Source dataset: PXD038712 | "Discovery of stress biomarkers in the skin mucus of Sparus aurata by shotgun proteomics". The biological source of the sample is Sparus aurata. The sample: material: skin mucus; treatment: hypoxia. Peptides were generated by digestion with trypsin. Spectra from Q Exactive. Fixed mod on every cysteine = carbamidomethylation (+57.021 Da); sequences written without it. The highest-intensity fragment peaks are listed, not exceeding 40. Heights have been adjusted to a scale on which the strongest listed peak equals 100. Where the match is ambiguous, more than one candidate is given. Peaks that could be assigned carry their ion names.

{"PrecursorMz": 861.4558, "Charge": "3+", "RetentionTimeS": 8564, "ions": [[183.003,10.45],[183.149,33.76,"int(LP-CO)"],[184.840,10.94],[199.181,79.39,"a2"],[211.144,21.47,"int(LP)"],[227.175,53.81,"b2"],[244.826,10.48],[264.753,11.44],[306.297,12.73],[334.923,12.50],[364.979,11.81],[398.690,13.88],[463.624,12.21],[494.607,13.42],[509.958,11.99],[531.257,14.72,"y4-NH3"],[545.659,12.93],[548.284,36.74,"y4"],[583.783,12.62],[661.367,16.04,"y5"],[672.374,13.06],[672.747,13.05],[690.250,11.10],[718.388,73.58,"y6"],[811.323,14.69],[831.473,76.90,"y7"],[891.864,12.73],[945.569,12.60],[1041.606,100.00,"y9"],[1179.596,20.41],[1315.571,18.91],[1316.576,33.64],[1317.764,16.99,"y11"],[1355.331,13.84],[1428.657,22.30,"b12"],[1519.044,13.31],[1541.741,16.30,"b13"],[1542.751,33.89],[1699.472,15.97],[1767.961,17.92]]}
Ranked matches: {"LIVEDDSLNHEYLPILGLPEFR": "90%"}
Intensity explained: 58% | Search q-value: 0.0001 | Organism: Sparus aurata | Observed mass: 2581.346 Da | Stretches of unproven order: V3-E11, P14-I15, P19-R22